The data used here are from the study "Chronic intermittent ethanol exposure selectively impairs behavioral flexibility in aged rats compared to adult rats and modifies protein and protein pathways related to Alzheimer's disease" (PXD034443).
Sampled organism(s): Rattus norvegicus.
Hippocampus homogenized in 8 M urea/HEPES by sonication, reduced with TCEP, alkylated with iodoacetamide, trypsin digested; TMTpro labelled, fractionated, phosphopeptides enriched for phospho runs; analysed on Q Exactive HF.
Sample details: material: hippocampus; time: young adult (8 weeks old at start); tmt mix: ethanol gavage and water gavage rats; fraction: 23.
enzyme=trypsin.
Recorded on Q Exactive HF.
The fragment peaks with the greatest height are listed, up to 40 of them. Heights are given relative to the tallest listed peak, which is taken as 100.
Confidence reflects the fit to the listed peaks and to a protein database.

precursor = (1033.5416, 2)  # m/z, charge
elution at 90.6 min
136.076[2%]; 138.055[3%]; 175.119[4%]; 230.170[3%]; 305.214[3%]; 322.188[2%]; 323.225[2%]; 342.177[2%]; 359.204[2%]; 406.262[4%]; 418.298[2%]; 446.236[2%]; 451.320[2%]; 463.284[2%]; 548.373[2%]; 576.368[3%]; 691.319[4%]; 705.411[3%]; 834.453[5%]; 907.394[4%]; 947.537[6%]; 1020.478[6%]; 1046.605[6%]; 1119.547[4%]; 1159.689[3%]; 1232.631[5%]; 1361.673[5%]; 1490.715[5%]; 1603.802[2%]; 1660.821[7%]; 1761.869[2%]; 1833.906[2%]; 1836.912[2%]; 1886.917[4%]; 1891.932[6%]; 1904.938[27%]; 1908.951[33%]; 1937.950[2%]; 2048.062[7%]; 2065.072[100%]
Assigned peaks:
175.12	y1
359.20	y3
446.24	y4
691.32	y6
907.39	y8
1020.48	y9
1119.55	y10
1232.63	y11
1361.67	y12
1490.72	y13
1603.80	y14
1660.82	y15
406.26	b1
463.28	b2
576.37	b3
705.41	b4
834.45	b5
947.54	b6
1046.61	b7
1159.69	b8
342.18	y3-NH3
548.37	a3
305.21	cleaved tag
Proposed peptide: (+304.21)-TGLEELVLSEMNSPSR
Estimated probability: 99%
Modifications: a TMTpro tag on the N-terminus
Elemental formula: C81[13C]7H149N21[15N]2O31S
Monoisotopic mass: 2065.0686 Da
Explained intensity: 30%
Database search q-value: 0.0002
Observed mass: 2065.069 Da
Order not fixed by the main ion series: S9-E10, M11-N12, P14-S15